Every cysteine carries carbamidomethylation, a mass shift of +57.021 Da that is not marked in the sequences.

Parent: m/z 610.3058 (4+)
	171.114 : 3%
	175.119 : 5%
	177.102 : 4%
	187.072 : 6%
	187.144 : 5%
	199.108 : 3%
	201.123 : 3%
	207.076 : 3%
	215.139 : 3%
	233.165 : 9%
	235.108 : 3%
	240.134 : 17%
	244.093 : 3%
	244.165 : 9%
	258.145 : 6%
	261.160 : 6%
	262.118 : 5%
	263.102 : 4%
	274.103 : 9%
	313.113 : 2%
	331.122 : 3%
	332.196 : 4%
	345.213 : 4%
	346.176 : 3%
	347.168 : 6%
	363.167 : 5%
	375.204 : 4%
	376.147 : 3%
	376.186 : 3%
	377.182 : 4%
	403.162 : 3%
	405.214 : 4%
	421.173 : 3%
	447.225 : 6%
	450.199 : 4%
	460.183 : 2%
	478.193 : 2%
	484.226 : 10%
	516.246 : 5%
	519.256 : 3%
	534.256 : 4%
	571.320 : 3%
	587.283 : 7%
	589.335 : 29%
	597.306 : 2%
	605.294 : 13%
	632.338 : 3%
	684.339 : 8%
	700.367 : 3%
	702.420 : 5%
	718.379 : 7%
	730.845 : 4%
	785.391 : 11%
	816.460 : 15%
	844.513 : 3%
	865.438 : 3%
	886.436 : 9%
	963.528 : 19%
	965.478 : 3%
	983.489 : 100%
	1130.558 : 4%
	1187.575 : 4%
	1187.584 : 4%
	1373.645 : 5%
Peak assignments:
| m/z | ion |
|---|---|
| 171.114 | internal PT-CO |
| 175.119 | y1 |
| 187.072 | internal AD |
| 199.108 | internal PT |
| 201.123 | internal LS |
| 233.165 | internal FL-CO |
| 235.108 | internal DF-CO |
| 240.134 | internal LSG-H2O |
| 244.093 | internal GEG |
| 258.145 | internal LSG |
| 261.160 | internal FL |
| 263.102 | internal DF |
| 274.103 | b3 |
| 331.122 | internal SGEG |
| 332.196 | internal FLA |
| 346.176 | internal FPT |
| 347.168 | y3 |
| 376.186 | internal DFL |
| 403.162 | b4-H2O |
| 405.214 | internal FLSG |
| 421.173 | b4 |
| 447.225 | internal ADFL |
| 484.226 | y4 |
| 516.246 | b5-H2O |
| 534.256 | b5 |
| 587.283 | b6-H2O |
| 597.306 | y5 |
| 605.294 | b6 |
| 684.339 | y6 |
| 700.367 | b7-H2O |
| 718.379 | b7 |
| 730.845 | y14 2+ |
| 785.391 | y7 |
| 865.438 | b8 |
| 886.436 | y8 |
| 965.478 | y9-H2O |
| 983.489 | y9 |
| 1130.558 | y10 |
| 1187.584 | y11 |
| 1373.645 | y13 |
Assignment: SADFLAIFLSGEGFPTTSIHGDR
Probability: 0.99
Modifications: none; Formula: C110H164N28O35; Precursor mass error: +1.1 ppm; Intensity explained: 69%; Stretches of unproven order: S1-D3, G11-E12, G21-D22

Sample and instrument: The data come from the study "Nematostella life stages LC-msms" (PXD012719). The sample was taken from Nematostella vectensis. Enzymatic digestion was performed using trypsin. Acquired on Q Exactive. Charge deconvolution was applied to those fragments whose charge was readable.